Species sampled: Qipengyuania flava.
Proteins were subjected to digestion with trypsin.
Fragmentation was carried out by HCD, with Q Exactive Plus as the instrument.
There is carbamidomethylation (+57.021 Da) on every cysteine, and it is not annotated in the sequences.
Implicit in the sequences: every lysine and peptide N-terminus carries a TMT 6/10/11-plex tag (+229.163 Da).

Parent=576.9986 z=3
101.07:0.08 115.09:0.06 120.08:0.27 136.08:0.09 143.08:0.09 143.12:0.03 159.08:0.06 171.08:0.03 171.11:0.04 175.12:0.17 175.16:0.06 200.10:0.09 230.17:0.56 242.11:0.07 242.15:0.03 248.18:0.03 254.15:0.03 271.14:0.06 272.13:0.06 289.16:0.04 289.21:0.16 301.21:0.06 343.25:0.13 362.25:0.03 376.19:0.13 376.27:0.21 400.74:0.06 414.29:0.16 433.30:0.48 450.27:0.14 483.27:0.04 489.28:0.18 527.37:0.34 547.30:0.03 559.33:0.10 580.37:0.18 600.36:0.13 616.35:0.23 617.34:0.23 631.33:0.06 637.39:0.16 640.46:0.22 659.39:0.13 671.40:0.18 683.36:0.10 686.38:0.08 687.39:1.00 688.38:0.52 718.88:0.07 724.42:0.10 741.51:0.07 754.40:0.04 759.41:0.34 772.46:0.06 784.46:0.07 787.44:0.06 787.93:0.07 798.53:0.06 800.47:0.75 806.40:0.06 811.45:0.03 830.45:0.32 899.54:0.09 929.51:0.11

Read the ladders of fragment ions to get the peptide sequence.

At charge 3+, a precursor m/z of 576.9986 gives a neutral mass of 1727.974 Da.

y ladder as read from the C-terminus, with water plus a proton (19.018) as the base:
y1 175.12: +156.10 = R
y2 289.16: +114.04 = N
y3 376.19: +87.03 = S
y4 489.28: +113.09 = L/I
y5 617.34: +128.06 = Q
y7 759.41: +142.07 = possibly A + A
y8 830.45: +71.04 = A
y9 929.51: +99.06 = V
Delta (MH+ - last y): 799.47 = a stretch of undetermined residues

b fragments, read from the N-terminus, starting with one proton (1.007):
b1 343.25: +342.24 = L/I with the terminal +229.16
b3 559.33: +216.08 = maybe D + T, or E + S; order not shown
b4 616.35: +57.02 = G
b5 687.39: +71.04 = A
b6 800.47: +113.08 = L/I
b7 899.54: +99.07 = V

Combined: L[216.08 Da]GALVA[142.07 Da]QLSNR. These steps give only the mass of each gap. Leu and Ile weigh the same, so both are written L.

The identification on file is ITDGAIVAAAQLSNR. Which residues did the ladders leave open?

216.08 = TD (calculated 216.075)
142.07 = AA (calculated 142.074)
The peptide's calculated mass is 1727.973 Da.

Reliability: 0.99
Peak annotations:
- b5, 687.39
- b6, 800.47
- cleaved tag, 230.17
- y7, 759.41
- y8, 830.45
- y5, 617.34
- b4, 616.35
- y4, 489.28
- y1, 175.12
- y3, 376.19
- a5, 659.39
- b1, 343.25
- y9, 929.51
- b3, 559.33
- b7, 899.54
- int. AA, 143.08
- int. AQ, 200.10
- Imm-Q, 101.07
- y2-17, 272.13
- int. AAQ, 271.14
- int. AA-28, 115.09
- int. VA, 171.11
- y2, 289.16
- int. VA-28, 143.12
- int. QL, 242.15